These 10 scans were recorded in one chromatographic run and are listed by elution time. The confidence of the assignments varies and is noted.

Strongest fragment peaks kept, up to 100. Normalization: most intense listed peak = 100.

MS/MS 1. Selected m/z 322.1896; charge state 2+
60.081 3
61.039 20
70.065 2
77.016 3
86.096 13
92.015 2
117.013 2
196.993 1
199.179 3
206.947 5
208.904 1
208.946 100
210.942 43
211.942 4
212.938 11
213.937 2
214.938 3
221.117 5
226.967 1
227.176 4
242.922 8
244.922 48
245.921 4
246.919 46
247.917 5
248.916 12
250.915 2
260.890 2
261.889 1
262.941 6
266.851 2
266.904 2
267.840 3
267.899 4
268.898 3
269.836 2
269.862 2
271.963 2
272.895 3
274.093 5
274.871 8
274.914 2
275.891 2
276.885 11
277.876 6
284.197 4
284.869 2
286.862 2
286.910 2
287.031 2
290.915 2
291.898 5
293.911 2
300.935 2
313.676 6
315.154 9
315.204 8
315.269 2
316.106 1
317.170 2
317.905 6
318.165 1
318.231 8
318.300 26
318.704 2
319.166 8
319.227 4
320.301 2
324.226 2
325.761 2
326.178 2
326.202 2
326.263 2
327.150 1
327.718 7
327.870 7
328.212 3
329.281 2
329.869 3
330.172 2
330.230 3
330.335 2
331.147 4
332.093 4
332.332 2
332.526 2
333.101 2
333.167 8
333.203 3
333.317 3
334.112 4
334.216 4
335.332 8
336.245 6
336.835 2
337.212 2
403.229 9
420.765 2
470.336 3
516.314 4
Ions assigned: no assignments
What it could be: no confident match

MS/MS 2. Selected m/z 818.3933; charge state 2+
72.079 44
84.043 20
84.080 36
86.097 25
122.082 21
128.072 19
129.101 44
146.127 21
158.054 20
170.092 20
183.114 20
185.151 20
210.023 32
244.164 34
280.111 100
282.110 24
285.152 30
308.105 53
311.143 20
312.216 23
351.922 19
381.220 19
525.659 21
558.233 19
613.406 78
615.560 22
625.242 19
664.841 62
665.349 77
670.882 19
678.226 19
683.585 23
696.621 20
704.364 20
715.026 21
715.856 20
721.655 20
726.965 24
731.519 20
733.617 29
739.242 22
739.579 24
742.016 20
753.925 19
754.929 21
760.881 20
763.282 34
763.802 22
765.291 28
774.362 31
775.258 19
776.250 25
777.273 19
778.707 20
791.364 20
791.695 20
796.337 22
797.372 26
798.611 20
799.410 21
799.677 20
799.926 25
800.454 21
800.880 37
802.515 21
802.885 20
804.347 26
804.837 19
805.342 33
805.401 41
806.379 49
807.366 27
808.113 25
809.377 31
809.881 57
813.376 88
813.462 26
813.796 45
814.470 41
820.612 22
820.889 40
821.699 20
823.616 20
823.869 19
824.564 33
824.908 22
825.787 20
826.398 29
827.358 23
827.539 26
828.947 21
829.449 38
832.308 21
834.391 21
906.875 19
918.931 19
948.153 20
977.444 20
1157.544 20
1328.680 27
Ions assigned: 84.080 (Imm-K-17) | 86.097 (Imm-L/I) | 129.101 (y1-18) | 244.164 (y2) | 280.111 (a2) | 308.105 (b2) | 381.220 (y3) | 625.242 (b5) | 664.841 (y12^2) | 665.349 (y12^2 M+1) | 809.377 (precursor-18^2) | 809.881 (precursor-17^2) | 1328.680 (y12)
What it could be:
* C[+57.0215]FPGYGMNSLKHPK 90%
Share of listed intensity explained: 21%; Order not shown by the fragments: C1-F2, P3-Y5, G6-K11, P13-K14

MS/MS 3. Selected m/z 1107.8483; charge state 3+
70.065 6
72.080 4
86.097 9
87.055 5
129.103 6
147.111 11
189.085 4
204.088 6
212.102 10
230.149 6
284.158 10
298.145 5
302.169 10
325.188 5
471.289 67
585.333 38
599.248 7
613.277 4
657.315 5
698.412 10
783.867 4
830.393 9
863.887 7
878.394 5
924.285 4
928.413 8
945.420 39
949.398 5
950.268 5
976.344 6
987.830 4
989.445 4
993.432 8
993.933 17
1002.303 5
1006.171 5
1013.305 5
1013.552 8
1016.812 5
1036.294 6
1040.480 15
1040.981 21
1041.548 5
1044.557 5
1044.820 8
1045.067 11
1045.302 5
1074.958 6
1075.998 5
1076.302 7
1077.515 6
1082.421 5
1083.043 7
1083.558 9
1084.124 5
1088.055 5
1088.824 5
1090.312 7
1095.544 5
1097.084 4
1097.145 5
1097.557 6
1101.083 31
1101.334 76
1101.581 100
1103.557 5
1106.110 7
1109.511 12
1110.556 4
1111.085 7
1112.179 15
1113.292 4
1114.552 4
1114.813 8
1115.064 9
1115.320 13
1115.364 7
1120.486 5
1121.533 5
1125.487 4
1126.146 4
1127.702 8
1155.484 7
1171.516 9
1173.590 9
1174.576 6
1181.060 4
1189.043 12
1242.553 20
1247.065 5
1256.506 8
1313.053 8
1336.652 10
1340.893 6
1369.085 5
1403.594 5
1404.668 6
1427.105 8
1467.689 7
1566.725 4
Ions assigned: 70.065 (Imm-P) | 86.097 (Imm-L/I) | 87.055 (Imm-N) | 129.103 (y1-18) | 147.111 (y1) | 471.289 (y4) | 585.333 (y5) | 613.277 (internal PNLC[+57.0215]Q) | 698.412 (y6) | 783.867 (b13^2) | 830.393 (b6) | 863.887 (b14^2) | 878.394 (y14^2) | 945.420 (b7) | 993.432 (b16^2) | 993.933 (b16^2 M+1) | 1013.552 (y9) | 1040.480 (y17^2) | 1040.981 (y17^2 M+1) | 1074.958 (b17^2) | 1075.998 (y18^2) | 1171.516 (b9) | 1173.590 (y10) | 1189.043 (y20^2) | 1242.553 (b10) | 1336.652 (y11) | 1369.085 (b22^2) | 1467.689 (y12) | 1566.725 (b13)
What it could be:
* KWC[+57.0215]QNLDPEAPNLC[+57.0215]QMYC[+57.0215]SDLLNPNLK 99%
Share of listed intensity explained: 38%; Order not shown by the fragments: K1-L6, P8-E9, P11-L13, S19-L21, P24-L26

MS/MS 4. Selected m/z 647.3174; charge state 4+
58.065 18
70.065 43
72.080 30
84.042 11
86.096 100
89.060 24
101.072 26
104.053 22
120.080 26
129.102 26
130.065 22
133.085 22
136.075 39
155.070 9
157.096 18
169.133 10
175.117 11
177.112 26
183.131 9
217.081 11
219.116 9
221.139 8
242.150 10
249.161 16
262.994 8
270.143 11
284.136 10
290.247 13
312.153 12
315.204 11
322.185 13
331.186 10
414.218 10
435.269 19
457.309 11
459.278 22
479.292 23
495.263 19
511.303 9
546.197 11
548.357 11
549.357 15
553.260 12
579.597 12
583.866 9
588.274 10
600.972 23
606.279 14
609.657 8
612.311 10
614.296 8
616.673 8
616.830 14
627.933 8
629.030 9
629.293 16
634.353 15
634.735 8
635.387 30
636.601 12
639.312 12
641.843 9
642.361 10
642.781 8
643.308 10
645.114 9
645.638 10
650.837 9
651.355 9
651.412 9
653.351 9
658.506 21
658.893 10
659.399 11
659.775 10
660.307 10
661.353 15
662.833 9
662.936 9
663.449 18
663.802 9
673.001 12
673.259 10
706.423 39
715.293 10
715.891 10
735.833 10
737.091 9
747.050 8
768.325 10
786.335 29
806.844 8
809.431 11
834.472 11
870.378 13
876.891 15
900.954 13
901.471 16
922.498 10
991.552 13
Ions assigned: 70.065 (Imm-P) | 84.042 (Imm-E-18) | 86.096 (Imm-L/I) | 120.080 (Imm-F) | 136.075 (Imm-Y) | 175.117 (y1) | 249.161 (a2) | 322.185 (y2) | 414.218 (b3) | 435.269 (y3) | 548.357 (y4) | 600.972 (y14^3) | 635.387 (y5) | 706.423 (y6) | 715.293 (b6) | 768.325 (b7-18) | 786.335 (b7) | 834.472 (y7) | 876.891 (b14^2) | 900.954 (y14^2)
What it could be:
* IYHGEDAPDERWPWQASLLFR 99%
Share of listed intensity explained: 32%; Order not shown by the fragments: I1-H3, G4-D6, P8-W14

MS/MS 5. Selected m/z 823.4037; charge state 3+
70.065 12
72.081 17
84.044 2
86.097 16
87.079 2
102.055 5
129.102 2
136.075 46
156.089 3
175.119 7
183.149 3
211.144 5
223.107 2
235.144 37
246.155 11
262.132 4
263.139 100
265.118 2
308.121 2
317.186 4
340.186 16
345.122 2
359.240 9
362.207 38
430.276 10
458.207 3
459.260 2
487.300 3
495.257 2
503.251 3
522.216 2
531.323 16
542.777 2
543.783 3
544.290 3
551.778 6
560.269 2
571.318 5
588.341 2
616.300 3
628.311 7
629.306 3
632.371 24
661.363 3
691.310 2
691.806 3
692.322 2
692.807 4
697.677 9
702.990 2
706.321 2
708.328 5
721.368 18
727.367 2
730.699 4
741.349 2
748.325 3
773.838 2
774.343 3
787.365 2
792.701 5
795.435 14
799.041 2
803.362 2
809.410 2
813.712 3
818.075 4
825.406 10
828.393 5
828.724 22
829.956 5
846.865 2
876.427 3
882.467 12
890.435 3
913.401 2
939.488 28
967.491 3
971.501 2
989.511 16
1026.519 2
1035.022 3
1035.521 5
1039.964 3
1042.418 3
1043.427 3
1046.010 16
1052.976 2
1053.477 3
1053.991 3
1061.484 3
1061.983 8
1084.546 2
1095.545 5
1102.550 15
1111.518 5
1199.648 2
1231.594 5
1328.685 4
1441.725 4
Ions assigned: no assignments
What it could be: unknown

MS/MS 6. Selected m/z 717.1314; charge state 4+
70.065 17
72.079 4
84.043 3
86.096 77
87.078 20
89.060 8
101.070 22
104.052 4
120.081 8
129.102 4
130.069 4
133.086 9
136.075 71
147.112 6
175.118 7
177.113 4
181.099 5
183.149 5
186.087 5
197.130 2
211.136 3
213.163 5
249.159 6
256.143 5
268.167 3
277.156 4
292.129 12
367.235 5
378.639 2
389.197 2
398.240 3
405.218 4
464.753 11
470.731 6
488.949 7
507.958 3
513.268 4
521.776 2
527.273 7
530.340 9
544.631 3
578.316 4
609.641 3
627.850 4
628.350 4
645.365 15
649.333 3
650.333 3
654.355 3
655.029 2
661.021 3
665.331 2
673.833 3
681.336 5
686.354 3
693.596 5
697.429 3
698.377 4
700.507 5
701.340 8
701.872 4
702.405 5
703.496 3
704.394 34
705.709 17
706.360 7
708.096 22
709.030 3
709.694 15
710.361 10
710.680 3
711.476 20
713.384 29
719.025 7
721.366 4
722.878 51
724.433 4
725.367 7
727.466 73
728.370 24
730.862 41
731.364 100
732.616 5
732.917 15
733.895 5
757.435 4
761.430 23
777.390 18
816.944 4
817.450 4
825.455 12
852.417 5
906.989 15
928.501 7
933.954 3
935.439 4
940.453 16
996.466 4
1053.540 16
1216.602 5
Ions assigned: 70.065 (Imm-P) | 72.079 (Imm-V) | 84.043 (Imm-Q-17) | 86.096 (Imm-L/I) | 101.070 (Imm-Q) | 120.081 (Imm-F) | 136.075 (Imm-Y) | 175.118 (y1) | 268.167 (internal GPI) | 367.235 (internal GPIV) | 464.753 (y7^2) | 488.949 (y12^3) | 507.958 (y13^3) | 521.776 (y8^2) | 530.340 (y4) | 578.316 (y9^2) | 627.850 (y10^2) | 628.350 (y10^2 M+1) | 645.365 (y5) | 649.333 (b5) | 732.917 (y12^2) | 761.430 (y13^2) | 777.390 (b6) | 816.944 (y14-17^2) | 817.450 (y14-17^2 M+1) | 825.455 (y14^2) | 906.989 (y15^2) | 928.501 (y7) | 940.453 (b7) | 1053.540 (b8) | 1216.602 (b9)
What it could be:
* FPQYLQYLYQGPIVLNPWDQVKR 99%
Share of listed intensity explained: 37%; Order not shown by the fragments: F1-L5, P12-I13, P17-W18, Q20-K22

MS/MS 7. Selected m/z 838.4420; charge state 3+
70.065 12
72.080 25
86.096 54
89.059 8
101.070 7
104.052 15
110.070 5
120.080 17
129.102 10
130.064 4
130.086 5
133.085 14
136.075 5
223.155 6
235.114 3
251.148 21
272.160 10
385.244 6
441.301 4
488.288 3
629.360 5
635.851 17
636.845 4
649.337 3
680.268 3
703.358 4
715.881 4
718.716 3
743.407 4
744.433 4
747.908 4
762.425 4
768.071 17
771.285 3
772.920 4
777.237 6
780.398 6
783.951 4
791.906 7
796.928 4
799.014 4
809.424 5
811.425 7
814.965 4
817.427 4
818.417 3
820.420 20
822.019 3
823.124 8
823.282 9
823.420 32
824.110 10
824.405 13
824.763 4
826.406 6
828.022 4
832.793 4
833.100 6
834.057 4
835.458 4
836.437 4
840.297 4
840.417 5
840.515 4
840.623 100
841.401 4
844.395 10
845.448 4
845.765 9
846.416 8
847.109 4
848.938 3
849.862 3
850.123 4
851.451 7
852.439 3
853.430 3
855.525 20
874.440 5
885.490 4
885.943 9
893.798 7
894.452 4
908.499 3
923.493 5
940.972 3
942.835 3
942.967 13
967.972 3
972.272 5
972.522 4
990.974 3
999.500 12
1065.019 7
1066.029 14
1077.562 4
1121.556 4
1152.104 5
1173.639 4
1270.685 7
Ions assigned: 70.065 (Imm-P) | 72.080 (Imm-V) | 86.096 (Imm-L/I) | 104.052 (Imm-M) | 110.070 (Imm-H) | 120.080 (Imm-F) | 272.160 (b3) | 385.244 (b4) | 629.360 (b6) | 743.407 (b7) | 791.906 (y14^2) | 811.425 (y15-18^2) | 820.420 (y15^2) | 874.440 (b8) | 885.943 (y16^2) | 942.967 (y17^2) | 990.974 (y18-17^2) | 999.500 (y18^2) | 1065.019 (y19^2) | 1121.556 (y20^2)
What it could be:
* TGILMLNMGGPETLGEVHDFLLR 90%
Share of listed intensity explained: 29%; Order not shown by the fragments: T1-I3, G10-R23

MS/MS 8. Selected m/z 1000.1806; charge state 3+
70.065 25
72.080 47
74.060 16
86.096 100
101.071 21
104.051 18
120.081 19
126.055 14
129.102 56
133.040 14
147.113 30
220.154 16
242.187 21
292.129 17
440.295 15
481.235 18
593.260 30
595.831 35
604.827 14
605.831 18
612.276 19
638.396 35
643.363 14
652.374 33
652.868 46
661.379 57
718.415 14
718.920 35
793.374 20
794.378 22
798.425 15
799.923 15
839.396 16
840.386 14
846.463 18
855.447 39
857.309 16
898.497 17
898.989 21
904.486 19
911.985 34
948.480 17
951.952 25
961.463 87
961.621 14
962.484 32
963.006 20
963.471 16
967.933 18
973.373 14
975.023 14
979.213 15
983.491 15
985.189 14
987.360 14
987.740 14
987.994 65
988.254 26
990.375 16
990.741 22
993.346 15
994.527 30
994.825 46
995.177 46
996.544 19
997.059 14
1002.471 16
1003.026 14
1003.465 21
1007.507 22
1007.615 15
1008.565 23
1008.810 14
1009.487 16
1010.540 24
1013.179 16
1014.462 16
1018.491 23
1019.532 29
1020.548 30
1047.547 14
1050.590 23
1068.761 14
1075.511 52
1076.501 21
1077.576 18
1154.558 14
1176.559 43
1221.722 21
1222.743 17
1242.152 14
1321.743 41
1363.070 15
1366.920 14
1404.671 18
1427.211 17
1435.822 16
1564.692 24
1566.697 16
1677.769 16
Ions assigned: 70.065 (Imm-P) | 72.080 (Imm-V) | 74.060 (y1^2) | 86.096 (Imm-L/I) | 104.051 (Imm-M) | 129.102 (y1-18) | 147.113 (y1) | 481.235 (y9^2) | 593.260 (y5) | 595.831 (b12-18^2) | 604.827 (b12^2) | 638.396 (b6) | 652.374 (b13-18^2) | 652.868 (b13-17^2) | 661.379 (b13^2) | 718.415 (b7-17) | 793.374 (y7) | 839.396 (y15^2) | 855.447 (b16^2) | 911.985 (b17^2) | 961.463 (y9) | 962.484 (y27^3) | 1010.540 (b19-18^2) | 1019.532 (b19^2) | 1050.590 (b10) | 1075.511 (y10) | 1176.559 (y11) | 1321.743 (b13) | 1404.671 (y13) | 1564.692 (y14) | 1677.769 (y15)
What it could be:
* LGRPTLPSEVGTIIC[+57.0215]DITNPASLDEMAK 90%
Share of listed intensity explained: 45%; Order not shown by the fragments: G2-L6, P7-V10, G11-T12, P20-A21, S22-L23, D24-A27

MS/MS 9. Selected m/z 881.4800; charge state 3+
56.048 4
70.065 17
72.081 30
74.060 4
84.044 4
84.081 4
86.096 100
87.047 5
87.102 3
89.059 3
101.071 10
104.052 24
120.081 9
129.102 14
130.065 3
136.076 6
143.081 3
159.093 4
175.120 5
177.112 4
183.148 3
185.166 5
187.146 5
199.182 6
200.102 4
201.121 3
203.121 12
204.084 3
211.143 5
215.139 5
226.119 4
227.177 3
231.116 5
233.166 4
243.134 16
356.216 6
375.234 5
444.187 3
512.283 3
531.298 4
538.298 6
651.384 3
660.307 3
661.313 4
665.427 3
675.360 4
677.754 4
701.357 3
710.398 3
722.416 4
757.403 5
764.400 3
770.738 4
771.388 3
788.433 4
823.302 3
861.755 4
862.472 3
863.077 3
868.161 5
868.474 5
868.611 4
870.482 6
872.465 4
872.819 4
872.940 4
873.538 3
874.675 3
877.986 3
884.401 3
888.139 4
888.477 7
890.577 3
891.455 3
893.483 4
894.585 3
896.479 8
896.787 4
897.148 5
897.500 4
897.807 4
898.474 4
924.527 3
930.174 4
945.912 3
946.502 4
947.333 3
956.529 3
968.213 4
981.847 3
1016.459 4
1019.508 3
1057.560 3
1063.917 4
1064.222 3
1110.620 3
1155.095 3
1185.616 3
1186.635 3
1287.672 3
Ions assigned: 70.065 (Imm-P) | 72.081 (Imm-V) | 74.060 (Imm-T) | 84.044 (Imm-E-18) | 86.096 (Imm-L/I) | 104.052 (Imm-M) | 120.081 (Imm-F) | 136.076 (Imm-Y) | 143.081 (internal AA) | 175.120 (y1) | 183.148 (internal IP-28) | 199.182 (internal LI-28) | 201.121 (internal TV) | 211.143 (internal IP) | 215.139 (a2) | 227.177 (internal LI) | 243.134 (b2) | 356.216 (b3) | 375.234 (y3) | 538.298 (y4) | 651.384 (y5) | 665.427 (b6) | 722.416 (y6) | 764.400 (y15^2) | 956.529 (y8) | 1057.560 (y9) | 1185.616 (y11)
What it could be:
* ELIPLVAFMTVAATGATSFALYSLR 98%
Share of listed intensity explained: 48%; Order not shown by the fragments: E1-L2, P4-V6, A7-T10, V11-T14, G15-A16, S18-F19, S23-L24

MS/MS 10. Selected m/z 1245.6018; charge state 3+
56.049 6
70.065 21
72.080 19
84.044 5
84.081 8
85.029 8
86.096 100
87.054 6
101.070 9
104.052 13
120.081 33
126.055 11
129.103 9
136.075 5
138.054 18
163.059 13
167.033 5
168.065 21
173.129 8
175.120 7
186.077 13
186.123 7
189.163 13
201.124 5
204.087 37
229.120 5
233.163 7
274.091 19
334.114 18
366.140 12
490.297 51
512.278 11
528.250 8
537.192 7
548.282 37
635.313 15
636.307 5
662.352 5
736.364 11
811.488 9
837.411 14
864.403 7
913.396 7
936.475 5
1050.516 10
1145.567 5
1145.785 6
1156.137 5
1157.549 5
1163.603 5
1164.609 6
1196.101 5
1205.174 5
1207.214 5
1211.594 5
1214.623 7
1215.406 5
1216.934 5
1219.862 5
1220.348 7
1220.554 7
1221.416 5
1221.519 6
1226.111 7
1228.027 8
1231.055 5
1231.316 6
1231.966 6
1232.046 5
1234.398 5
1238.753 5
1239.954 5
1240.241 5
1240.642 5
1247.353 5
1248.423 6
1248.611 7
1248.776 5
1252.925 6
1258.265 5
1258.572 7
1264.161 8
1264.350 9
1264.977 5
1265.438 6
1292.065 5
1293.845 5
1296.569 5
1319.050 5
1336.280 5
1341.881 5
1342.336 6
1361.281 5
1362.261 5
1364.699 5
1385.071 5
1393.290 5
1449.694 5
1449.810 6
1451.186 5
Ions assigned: 70.065 (Imm-P) | 72.080 (Imm-V) | 84.044 (Imm-E-18) | 86.096 (Imm-L/I) | 87.054 (Imm-N) | 104.052 (Imm-M) | 120.081 (Imm-F) | 136.075 (Imm-Y) | 175.120 (y1) | 548.282 (y4) | 635.313 (y5) | 736.364 (y6) | 837.411 (y7) | 913.396 (b15^2) | 936.475 (y8) | 1050.516 (y9) | 1163.603 (y10) | 1164.609 (y10 M+1) | 1221.519 (b20-17^2) | 1449.694 (b24^2)
What it could be:
* ENMAYTVEC[+57.0215]LRDDIDILMEFLLNVTTSPEFR 90%
Share of listed intensity explained: 34%; Order not shown by the fragments: E1-D15, I16-L21, P28-F30

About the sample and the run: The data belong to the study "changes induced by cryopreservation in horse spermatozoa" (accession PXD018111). Sample from Equus caballus. The study examines how cryopreservation changes the proteome of stallion spermatozoa. It uses a split-sample design: each ejaculate was divided into a fresh aliquot and a frozen-thawed aliquot. Samples were pooled per stallion before LC-MS/MS proteomics. Sample conditions: material: spermatozoa; method: UHPLC-Q-TOF MS/MS, positive mode. Digested with trypsin. Fragmented using CID.